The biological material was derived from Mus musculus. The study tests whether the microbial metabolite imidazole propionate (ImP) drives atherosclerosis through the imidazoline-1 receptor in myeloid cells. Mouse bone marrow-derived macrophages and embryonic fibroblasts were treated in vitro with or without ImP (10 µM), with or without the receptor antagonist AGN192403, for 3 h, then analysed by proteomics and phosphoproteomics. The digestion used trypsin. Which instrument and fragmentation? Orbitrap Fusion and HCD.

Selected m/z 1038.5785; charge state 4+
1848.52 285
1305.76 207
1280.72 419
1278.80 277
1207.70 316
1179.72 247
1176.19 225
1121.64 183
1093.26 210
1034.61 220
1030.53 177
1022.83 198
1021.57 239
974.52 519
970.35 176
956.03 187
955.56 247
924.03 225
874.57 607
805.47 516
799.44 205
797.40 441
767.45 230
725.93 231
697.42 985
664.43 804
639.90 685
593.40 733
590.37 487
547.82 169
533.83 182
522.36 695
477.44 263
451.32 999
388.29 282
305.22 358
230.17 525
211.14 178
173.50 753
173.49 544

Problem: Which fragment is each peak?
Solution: internal-PL (211.14) | whole tag (305.22) | y1 (451.32) | y2 (522.36) | b4^2+ (533.83) | b5^2+ (590.37) | y3 (593.40) | b6^2+ (639.90) | y4 (664.43) | b7^2+ (697.42) | b8^2+ (725.93) | b9^2+ (799.44) | b14^3+ (805.47) | y6 (874.57) | b12^2+ (956.03) | y7 (1034.61) | b21^3+ (1093.26) | b5 (1179.72) | b14^2+ (1207.70) | b6 (1278.80) | b16^2+ (1305.76)

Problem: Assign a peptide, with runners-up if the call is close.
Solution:
- (tmtpro)-K(tmtpro)AEEIVN(deam)GM(ox)IEAAK(tmtpro)PVYTQDC(cam)PLAAAK(tmtpro) (very strong)

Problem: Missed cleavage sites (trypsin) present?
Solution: No cut occurred after K1, so the count is 1.

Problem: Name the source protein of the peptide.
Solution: Alanine--tRNA ligase, cytoplasmic (Aars1, Q8BGQ7), residues 651 to 677.

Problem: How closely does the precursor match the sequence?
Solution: m/z (calc) = 1038.5773; error = +1.2 ppm.

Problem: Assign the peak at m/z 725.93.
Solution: m/z 725.93 is b8^2+: the first 8 residues (KAEEIVNG), charge 2+.